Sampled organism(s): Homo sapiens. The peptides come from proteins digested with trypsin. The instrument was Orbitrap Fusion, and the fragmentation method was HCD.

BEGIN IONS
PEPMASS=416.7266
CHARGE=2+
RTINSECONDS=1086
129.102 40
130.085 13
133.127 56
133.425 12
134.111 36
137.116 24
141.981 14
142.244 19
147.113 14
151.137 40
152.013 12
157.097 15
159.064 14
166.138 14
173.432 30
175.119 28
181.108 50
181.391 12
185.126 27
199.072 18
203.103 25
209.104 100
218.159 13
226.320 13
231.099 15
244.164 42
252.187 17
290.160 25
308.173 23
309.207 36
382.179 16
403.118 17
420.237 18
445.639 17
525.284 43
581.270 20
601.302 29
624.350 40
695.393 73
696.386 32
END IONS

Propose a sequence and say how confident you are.
HAVSEGTK[Label:2H(4)] (confidence 99%)

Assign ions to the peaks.
151.137 y(1)+
252.187 y(2)+
309.207 y(3)+
525.284 y(5)+
624.350 y(6)+
695.393 y(7)+
209.104 b(2)+
308.173 b(3)+
581.270 b(6)+
133.127 y(1)-H2O+
134.111 y(1)-NH3+
420.237 y(4)-H2O+
290.160 b(3)-H2O+
181.108 a(2)+

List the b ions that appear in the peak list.
b2, b3 and b6.

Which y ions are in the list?
y1, y2, y3, y5, y6 and y7.

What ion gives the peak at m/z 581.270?
The identity of the m/z 581.270 peak is b(6)+: the first 6 residues (HAVSEG), charge 1+.

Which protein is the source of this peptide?
Histone H2B type 3-B (H2BC26, Q8N257), residues 110 to 117 (shared; other genes: 15).